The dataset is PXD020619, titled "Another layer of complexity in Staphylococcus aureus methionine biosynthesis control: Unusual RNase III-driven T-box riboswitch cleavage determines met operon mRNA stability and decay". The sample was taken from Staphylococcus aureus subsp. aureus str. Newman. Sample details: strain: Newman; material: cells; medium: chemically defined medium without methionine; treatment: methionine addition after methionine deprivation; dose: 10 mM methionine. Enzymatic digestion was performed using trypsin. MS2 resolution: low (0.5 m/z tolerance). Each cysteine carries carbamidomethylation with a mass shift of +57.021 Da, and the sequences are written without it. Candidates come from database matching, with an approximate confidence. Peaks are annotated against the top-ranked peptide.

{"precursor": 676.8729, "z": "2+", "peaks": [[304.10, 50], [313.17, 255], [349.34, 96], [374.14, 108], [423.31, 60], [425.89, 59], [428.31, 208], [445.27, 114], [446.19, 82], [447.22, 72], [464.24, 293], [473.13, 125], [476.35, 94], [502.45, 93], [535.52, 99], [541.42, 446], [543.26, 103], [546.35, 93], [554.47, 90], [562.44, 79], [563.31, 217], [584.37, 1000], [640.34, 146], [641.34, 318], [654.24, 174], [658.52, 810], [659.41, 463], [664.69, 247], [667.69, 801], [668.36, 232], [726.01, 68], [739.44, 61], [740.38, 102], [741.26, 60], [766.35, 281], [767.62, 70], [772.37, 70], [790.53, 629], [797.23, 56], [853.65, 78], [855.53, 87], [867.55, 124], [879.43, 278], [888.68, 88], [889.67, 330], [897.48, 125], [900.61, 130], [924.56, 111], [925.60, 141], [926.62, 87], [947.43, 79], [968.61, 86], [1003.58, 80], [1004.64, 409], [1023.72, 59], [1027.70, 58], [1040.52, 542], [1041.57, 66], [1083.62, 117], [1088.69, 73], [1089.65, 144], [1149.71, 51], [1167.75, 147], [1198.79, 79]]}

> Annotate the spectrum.
y3 (313.17); y4 (428.31); y5 (541.42); y7 (790.53); y8 (889.67); y8²⁺ (445.27); y9 (1004.64); y10 (1167.75); y10²⁺ (584.37); y11²⁺ (641.34); b3 (349.34); b4 (464.24); b5 (563.31); b8 (925.60); b9 (1040.52); b11 (1198.79); y10-H2O (1149.71); b5-NH3 (546.35); b9-NH3 (1023.72); p-H2O²⁺ (667.69); b8+i (926.62); b9+i (1041.57)

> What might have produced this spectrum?
ANYDVLK[Label:13C(6)15N(2)]LDGTK[Label:13C(6)15N(2)] (very strong, 99%)